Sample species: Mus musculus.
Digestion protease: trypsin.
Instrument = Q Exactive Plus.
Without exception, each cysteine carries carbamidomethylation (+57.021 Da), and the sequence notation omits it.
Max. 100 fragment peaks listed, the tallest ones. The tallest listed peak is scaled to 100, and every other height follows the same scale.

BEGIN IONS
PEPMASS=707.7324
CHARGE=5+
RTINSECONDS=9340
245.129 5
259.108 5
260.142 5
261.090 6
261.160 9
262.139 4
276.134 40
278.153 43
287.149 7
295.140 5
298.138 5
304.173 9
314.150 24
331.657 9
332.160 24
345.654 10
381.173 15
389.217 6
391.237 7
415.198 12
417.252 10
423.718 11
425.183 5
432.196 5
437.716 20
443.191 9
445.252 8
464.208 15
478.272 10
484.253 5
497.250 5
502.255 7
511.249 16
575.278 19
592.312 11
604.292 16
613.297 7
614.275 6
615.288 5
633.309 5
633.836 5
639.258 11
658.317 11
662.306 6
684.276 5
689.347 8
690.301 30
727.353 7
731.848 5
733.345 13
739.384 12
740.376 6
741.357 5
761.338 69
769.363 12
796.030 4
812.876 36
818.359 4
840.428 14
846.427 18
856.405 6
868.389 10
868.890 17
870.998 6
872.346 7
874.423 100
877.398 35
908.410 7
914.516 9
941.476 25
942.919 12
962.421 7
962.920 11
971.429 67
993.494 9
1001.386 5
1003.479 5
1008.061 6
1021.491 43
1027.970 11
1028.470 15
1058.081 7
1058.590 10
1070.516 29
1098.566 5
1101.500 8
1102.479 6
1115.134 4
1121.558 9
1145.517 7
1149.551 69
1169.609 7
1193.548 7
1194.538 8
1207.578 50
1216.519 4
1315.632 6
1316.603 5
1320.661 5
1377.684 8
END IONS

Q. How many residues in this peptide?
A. 30 residues.

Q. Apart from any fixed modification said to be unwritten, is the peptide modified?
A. The answer is no.

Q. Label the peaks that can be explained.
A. y(2) (278.153), y(3) (391.237), y(4) (478.272), y(5) (592.312), y(6) (739.384), y(7) (840.428), y(8) (941.476), y(9) (1070.516), y(10) (1207.578), y(10)²⁺ (604.292), y(11) (1320.661), y(12) (1377.684), y(12)²⁺ (689.347), y(13)²⁺ (769.363), y(14)²⁺ (812.876), y(15)²⁺ (877.398), y(16)²⁺ (942.919), y(17)²⁺ (971.429), y(18)²⁺ (1027.970), y(19)²⁺ (1101.500), y(21)²⁺ (1193.548), y(21)³⁺ (796.030), b(2) (304.173), b(3) (464.208), b(5) (690.301), b(5)²⁺ (345.654), b(6) (761.338), b(6)²⁺ (381.173), b(7) (874.423), b(7)²⁺ (437.716), b(8) (1021.491), b(8)²⁺ (511.249), b(9) (1149.551), b(9)²⁺ (575.278), y(2)-H2O (260.142), y(15)-H2O²⁺ (868.389), y(15)-NH3²⁺ (868.890), y(17)-H2O²⁺ (962.421), y(17)-NH3²⁺ (962.920), b(2)-NH3 (287.149), b(7)-H2O (856.405), b(8)-H2O (1003.479), b(10)-NH3²⁺ (615.288), b(11)-H2O (1315.632), b(11)-NH3 (1316.603), b(11)-H2O²⁺ (658.317), b(12)-H2O²⁺ (731.848), a(5) (662.306), a(6) (733.345), a(7) (846.427), a(8) (993.494), a(9) (1121.558), int ME (261.090), int LF (261.160), int FQ (276.134), int PEA (298.138), int PSF-H2O (314.150), int PSF (332.160), int LFQ (389.217), int PSFLGM (633.309), y(18)²⁺ 13C (1028.470)

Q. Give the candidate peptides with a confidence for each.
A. FRCPEALFQPSFLGMESCGIHETTFNSIMK 99%

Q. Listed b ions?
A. b2, b3, b5, b6, b7, b8 and b9.